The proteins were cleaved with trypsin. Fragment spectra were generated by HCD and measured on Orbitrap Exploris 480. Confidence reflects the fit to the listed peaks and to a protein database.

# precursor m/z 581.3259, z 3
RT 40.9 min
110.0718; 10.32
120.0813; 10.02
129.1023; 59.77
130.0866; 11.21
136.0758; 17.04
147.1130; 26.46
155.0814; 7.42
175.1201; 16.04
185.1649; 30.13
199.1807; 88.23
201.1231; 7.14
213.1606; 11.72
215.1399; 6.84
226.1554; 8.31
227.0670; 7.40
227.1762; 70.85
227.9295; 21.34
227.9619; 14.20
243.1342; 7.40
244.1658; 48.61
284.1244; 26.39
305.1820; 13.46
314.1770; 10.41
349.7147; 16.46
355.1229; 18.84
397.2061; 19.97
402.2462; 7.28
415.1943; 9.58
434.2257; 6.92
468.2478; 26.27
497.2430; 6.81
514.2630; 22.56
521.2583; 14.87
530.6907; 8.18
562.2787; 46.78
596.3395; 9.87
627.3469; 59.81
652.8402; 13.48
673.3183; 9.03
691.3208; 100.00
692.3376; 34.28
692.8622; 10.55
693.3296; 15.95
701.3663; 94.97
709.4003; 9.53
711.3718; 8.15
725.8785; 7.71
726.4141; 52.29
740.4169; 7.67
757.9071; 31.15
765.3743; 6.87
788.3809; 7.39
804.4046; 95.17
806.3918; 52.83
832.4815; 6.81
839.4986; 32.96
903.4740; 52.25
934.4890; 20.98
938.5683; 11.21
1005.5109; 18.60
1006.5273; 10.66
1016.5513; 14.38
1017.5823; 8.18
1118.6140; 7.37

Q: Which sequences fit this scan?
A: LVKGNDVLVIEC[Carbamidomethyl]NLR (near certain, 99%)

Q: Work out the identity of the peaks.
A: 175.1201 y1+ | 185.1649 a2+ | 213.1606 b2+ | 215.1399 internal-IE-CO | 243.1342 internal-IE | 314.1770 b6++ | 402.2462 y3+ | 415.1943 internal-KGND | 562.2787 y4+ | 627.3469 b6+ | 691.3208 y5+ | 701.3663 y12++ | 726.4141 b7+ | 804.4046 y6+ | 839.4986 b8+ | 903.4740 y7+ | 938.5683 b9+ | 1016.5513 y8+

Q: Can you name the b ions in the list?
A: b2, b6, b7, b8 and b9.

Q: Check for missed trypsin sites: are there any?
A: It contains 1, located after K3.

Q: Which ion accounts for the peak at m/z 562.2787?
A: m/z: 562.2787 | Ion: y4+ | Description: the last 4 residues (CNLR), charge 1+

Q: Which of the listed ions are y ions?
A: y1, y3, y4, y5, y6, y7, y8 and y12.